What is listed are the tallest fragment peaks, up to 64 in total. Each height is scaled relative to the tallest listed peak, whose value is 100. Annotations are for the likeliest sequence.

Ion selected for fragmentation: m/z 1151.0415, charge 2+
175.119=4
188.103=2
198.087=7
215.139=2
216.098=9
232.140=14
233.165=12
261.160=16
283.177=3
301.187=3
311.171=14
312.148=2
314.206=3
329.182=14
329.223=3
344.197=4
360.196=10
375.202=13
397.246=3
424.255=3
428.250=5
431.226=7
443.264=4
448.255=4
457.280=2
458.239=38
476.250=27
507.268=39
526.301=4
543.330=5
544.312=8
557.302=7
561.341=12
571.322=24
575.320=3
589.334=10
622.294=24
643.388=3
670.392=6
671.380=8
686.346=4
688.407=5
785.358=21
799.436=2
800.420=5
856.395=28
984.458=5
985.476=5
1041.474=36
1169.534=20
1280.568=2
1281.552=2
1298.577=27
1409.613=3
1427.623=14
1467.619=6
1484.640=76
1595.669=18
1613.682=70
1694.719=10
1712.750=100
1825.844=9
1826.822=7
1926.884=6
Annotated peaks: 175.12 [y1 +R], 232.14 [y2 +G], 360.20 [y3 +Q], 507.27 [y4 +F], 622.29 [y5 +D], 785.36 [y6 +Y], 856.40 [y7 +A], 984.46 [y8 +Q], 1041.47 [y9 +G], 1169.53 [y10 +Q], 1298.58 [y11 +E], 1427.62 [y12 +E], 1484.64 [y13 +G], 1613.68 [y14 +E], 1712.75 [y15 +V], 1825.84 [y16 +I], 1926.88 [y17 +T], 261.16 [b2 +FL], 375.20 [b3 +N], 476.25 [b4 +T], 589.33 [b5 +I], 688.41 [b6 +V], 1280.57 [y11-H2O], 1281.55 [y11-NH3], 1409.61 [y12-H2O], 1467.62 [y13-NH3], 1595.67 [y14-H2O], 458.24 [b4-H2O], 571.32 [b5-H2O], 670.39 [b6-H2O], 671.38 [b6-NH3], 799.44 [b7-H2O], 800.42 [b7-NH3], 233.17 [a2], 448.26 [a4], 561.34 [a5], 188.10 [int NT-CO], 198.09 [int NT-H2O], 215.14 [int TI], 216.10 [int NT], 311.17 [int LNT-H2O], 314.21 [int TIV], 329.18 [int LNT], 428.25 [int NTIV]
Top candidate: FLNTIVEGEEQGQAYDFQGR
Conf.: very strong, 99%
Alternatives: -
Bonds covered: 18 of 19
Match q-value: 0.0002
Observed mass: 2300.068 Da
Cleavage: one end was not made by the enzyme

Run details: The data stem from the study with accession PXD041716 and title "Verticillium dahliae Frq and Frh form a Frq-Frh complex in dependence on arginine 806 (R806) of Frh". Biological source: Verticillium dahliae JR2. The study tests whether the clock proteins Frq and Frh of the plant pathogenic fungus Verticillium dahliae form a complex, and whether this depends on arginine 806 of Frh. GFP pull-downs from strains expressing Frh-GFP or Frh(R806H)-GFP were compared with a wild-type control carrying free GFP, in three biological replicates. Recorded for this sample: strain: JR2; material: mycelium; medium: simulated xylem medium; time: 2 days; extract: GFP pull-down eluate. Proteins were digested with trypsin. The spectra were recorded on Q Exactive HF. Fragments with a clear isotope pattern were recalculated as singly charged ions.